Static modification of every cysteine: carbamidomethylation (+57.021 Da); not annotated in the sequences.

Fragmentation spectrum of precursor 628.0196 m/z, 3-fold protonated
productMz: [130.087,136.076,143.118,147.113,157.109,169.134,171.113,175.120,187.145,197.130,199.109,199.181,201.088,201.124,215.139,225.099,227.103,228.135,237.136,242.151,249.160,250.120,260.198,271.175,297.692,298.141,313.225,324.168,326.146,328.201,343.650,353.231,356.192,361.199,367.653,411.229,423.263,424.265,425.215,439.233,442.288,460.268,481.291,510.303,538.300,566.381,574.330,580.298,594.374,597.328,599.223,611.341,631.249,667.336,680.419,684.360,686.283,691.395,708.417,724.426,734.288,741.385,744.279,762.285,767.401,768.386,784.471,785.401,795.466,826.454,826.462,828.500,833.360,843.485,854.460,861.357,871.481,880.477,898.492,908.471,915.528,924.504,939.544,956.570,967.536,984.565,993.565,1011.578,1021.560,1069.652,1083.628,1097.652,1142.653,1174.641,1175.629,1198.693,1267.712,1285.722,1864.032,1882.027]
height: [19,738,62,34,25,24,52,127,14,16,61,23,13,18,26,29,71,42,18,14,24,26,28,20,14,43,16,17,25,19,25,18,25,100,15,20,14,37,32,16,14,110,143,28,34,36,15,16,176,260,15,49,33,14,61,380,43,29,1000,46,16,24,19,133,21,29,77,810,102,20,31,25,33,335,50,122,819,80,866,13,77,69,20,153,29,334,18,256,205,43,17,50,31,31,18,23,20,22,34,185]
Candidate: RPVAGLNYLLTSHVWR
How sure: secure
Modified residues: none
Chemical formula: C87H136N26O21
Mass error: -0.2 ppm
Share of listed intensity explained: 79%
Source protein: Probable phosphoketolase (xfp, A0ABY3YVD1)
Protein positions: 513-528
Order taken from the database: R1-V3
What each peak is: b7 (708.417) | y7 (898.492) | b8 (871.481) | y6 (785.401) | imm Y (136.076) | y5 (684.360) | a8 (843.485) | b9 (984.565) | y4 (597.328) | y8 (1011.578) | b6 (594.374) | a9 (956.570) | b5 (481.291) | y1 (175.120) | y3 (460.268) | y2 (361.199) | y7-H2O (880.477) | internal VA-CO (143.118) | a7 (680.419) | internal VA (171.113) | b10 (1097.652) | a10 (1069.652) | internal LN (228.135) | b4 (424.265) | a6 (566.381) | internal TSHV (425.215) | y9 (1174.641) | y6-NH3 (768.386) | internal SH (225.099) | b7-NH3 (691.395) | b9-NH3 (967.536) | internal LT (215.139) | internal TSH (326.146) | internal AGLN (356.192) | y1-H2O (157.109) | internal PV-CO (169.134) | b11 (1198.693) | b12 (1285.722) | y6-H2O (767.401) | b12-H2O (1267.712) | y8-H2O (993.565) | b3 (353.231) | b2-NH3 (237.136) | internal SHV (324.168) | y4-NH3 (580.298) | internal PV (197.130) | internal LTSH (439.233) | b6^2 (297.692) | y5-NH3 (667.336) | internal AGL (242.151) | internal LT-CO (187.145)

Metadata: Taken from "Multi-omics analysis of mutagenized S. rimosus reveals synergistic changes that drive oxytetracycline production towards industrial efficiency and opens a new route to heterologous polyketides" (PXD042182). Species: Streptomyces rimosus subsp. rimosus. Conditions of this sample: material: cells. Cleavage enzyme: trypsin. The instrument used was Q Exactive HF. Peaks come from MaxQuant's processed lists, in which most multiply charged fragments are given as 1+.